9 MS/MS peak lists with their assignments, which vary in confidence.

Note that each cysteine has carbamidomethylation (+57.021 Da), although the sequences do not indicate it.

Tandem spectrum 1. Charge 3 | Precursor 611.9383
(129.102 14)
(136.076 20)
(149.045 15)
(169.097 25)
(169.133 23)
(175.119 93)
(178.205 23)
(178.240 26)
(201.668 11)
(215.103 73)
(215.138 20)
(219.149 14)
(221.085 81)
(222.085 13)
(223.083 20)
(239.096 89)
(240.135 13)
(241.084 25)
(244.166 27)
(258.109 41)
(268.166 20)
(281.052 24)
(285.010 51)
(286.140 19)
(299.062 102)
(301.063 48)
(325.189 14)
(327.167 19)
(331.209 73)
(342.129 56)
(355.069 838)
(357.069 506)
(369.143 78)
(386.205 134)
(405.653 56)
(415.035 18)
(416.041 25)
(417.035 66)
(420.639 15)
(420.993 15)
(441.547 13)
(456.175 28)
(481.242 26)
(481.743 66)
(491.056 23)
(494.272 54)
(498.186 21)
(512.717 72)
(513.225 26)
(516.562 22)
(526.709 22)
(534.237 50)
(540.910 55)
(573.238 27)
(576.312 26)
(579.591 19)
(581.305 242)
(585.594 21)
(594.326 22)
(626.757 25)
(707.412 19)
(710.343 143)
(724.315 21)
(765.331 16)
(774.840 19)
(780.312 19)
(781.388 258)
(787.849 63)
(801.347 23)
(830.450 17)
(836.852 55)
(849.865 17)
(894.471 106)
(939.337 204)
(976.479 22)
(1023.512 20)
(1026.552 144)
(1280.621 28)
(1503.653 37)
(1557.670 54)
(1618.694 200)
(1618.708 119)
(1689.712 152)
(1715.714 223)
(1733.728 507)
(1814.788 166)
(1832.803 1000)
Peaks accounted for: none made
Call: unknown

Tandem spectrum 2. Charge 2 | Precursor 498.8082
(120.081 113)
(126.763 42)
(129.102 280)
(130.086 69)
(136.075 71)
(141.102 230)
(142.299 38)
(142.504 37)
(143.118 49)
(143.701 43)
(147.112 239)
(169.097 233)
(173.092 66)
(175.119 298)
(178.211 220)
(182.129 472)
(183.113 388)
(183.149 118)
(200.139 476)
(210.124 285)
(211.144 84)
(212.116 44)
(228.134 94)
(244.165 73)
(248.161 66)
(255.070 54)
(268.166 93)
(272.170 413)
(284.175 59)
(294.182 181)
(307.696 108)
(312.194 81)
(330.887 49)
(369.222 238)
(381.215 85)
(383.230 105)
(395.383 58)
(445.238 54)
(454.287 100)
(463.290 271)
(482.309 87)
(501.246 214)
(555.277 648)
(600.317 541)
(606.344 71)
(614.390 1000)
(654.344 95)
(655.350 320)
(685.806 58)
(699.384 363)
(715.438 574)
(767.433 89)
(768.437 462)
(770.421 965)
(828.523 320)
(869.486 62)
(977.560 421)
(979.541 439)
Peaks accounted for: y(1)-H2O 129.10 | y(1)-NH3 130.09 | a(2) 141.10 | y(1) 147.11 | b(2) 169.10 | y(2) 248.16 | internal PVA 268.17 | internal PLT-H2O 294.18 | y(6)++ 307.70 | internal PLT 312.19 | b(4) 383.23 | y(9)-H2O++ 454.29 | y(9)++ 463.29 | y(6) 614.39 | y(7) 715.44 | y(8) 828.52
Call: APLTPVAVTK - 95%

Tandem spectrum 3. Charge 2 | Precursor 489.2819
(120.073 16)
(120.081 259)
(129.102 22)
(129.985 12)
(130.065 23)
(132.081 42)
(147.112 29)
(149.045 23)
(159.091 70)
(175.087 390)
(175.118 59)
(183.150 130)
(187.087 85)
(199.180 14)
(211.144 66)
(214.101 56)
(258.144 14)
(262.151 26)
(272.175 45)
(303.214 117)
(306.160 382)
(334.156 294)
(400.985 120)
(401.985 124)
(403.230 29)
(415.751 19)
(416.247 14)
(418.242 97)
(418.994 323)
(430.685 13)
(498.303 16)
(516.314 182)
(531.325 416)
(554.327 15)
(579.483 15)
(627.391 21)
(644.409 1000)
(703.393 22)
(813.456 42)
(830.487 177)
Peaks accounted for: F immonium 120.08 | y(1)-H2O 129.10 | y(1) 147.11 | W immonium 159.09 | y(2) 303.21 | a(2) 306.16 | b(2) 334.16 | y(6)++ 415.75 | y(3) 418.24 | internal IIDR 498.30 | y(4) 531.33 | y(5) 644.41 | y(6) 830.49
Call: FWIIDRK - 98%

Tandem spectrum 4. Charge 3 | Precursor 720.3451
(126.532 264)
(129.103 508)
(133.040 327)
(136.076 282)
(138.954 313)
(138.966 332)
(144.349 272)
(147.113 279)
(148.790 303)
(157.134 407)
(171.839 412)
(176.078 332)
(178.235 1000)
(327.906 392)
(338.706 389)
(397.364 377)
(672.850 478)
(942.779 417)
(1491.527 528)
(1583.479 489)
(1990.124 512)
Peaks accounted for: none made
Call: unidentified

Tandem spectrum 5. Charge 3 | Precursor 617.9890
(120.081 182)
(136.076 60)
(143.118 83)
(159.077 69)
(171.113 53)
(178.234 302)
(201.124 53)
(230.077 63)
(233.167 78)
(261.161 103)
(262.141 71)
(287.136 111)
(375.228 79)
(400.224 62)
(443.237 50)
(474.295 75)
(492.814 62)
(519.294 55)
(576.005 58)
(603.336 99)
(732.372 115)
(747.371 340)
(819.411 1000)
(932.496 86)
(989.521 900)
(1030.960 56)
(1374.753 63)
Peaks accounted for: none made
Call: unassigned

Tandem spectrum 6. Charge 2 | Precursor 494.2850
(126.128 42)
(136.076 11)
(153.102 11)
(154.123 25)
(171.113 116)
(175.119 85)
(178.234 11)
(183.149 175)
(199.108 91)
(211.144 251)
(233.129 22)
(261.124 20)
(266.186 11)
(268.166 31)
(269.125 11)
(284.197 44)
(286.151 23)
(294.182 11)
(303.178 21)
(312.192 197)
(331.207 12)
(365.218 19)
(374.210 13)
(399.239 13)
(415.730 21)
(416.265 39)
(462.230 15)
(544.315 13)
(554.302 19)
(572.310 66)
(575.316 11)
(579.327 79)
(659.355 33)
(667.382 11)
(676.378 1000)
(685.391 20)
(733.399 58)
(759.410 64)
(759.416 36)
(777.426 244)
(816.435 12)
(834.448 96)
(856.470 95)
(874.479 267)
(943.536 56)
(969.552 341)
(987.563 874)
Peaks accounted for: none made
Call: not identified

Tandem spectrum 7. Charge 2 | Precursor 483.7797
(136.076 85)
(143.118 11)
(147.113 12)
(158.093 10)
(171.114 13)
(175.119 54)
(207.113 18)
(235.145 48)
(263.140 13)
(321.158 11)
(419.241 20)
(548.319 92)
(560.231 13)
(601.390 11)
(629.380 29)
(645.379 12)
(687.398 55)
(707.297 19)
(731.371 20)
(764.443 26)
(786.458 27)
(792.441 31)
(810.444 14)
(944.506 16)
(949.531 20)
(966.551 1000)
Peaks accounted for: Y immonium 136.08 | y(1)-NH3 158.09 | y(1) 175.12 | a(2) 235.15 | b(2) 263.14 | y(2)-NH3 321.16 | b(3) 419.24 | y(4) 548.32 | b(5) 629.38 | y(5)-NH3 687.40 | a(6) 764.44 | y(6)-NH3 786.46 | b(6) 792.44 | precursor 966.55
Call: YVRPIYR - 65%

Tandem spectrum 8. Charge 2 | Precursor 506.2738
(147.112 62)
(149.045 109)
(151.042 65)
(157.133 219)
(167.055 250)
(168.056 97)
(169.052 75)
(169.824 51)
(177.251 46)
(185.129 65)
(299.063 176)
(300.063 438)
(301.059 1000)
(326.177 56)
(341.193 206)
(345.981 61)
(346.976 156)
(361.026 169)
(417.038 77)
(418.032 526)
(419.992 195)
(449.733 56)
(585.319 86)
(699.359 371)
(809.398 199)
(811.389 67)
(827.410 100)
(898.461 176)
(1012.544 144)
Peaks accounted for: y(1) 147.11 | a(2) 157.13 | b(2) 185.13 | y(3) 341.19 | y(8)++ 449.73 | y(5) 585.32 | y(6) 699.36 | y(7) 827.41 | y(8) 898.46
Call: LAQNMIGHK - 98%

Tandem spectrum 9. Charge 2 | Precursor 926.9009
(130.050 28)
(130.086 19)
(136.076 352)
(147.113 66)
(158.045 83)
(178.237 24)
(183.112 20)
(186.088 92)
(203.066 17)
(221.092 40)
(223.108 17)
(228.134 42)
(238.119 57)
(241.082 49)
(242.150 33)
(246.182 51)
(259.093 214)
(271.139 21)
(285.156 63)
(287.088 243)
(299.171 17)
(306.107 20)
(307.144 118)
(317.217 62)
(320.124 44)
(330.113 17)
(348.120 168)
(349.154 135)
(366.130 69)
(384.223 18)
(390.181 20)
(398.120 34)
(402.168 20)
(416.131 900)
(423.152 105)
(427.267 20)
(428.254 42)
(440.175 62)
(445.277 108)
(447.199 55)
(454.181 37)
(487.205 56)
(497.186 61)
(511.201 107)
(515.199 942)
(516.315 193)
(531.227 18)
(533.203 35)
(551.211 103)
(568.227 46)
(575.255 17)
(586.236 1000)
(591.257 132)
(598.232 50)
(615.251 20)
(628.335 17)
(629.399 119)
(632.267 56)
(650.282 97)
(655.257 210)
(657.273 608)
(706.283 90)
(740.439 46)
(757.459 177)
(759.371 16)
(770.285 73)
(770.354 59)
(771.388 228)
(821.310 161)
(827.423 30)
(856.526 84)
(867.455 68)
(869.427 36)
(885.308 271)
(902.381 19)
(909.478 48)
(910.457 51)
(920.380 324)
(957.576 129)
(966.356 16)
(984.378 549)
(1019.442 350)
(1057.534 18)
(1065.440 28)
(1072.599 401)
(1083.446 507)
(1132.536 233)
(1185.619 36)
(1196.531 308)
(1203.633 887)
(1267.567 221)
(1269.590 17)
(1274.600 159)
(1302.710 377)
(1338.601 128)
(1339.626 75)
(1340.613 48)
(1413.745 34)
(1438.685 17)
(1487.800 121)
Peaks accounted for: none made
Call: not identified

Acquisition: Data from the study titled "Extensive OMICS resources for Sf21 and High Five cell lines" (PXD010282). The study's record names Spodoptera frugiperda and Trichoplusia ni. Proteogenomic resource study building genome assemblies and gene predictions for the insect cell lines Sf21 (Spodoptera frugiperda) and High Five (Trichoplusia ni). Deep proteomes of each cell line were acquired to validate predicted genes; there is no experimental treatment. Proteolysis: trypsin. Note that fragments of known charge are reported as if singly charged.